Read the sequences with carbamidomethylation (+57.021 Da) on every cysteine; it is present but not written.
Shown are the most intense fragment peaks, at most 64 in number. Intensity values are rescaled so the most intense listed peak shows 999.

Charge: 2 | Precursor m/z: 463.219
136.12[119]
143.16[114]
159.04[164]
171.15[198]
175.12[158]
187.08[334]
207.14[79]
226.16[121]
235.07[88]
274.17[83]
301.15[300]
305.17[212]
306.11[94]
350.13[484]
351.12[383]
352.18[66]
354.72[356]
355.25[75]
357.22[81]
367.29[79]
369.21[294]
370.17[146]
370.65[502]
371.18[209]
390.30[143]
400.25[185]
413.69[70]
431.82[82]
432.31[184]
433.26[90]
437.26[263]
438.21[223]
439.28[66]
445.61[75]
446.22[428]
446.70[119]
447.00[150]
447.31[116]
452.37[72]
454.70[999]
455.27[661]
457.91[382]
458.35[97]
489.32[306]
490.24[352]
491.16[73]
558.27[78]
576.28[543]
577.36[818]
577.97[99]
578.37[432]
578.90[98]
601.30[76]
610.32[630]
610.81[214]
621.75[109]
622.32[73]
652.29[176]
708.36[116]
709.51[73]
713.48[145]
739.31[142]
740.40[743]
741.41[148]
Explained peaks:
- y6, 576.28
- y7^2, 370.65
- b3, 350.13
- b2, 187.08
- y5, 489.32
- b4, 437.26
- y4, 432.31
- b7, 652.29
- a2, 159.04
- y1, 175.12
- y7, 739.31
- Imm-Y, 136.12
- y2, 274.17
- y3-H2O, 357.22
- y6-H2O, 558.27
Putative peptide: DAYSGGTVR
Estimated confidence: 99%
Modified residues: none
Chemical formula: C38H60N12O15
Share of listed intensity explained: 25%
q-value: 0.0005
From protein: Proteasome subunit beta (AB1Y20_021105, A0AB34JJ72)
Observed mass: 924.423 Da

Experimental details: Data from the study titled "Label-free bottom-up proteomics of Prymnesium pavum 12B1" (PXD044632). The biological material was derived from Prymnesium parvum. The sample: strain: 12B1; material: lyophilized cell pellet; extract: tryptic peptides (urea/SDS lysate). The enzyme used for digestion was trypsin. Which instrument and fragmentation? Orbitrap Fusion and CID. The fragment scans are low resolution (about ±0.5 m/z).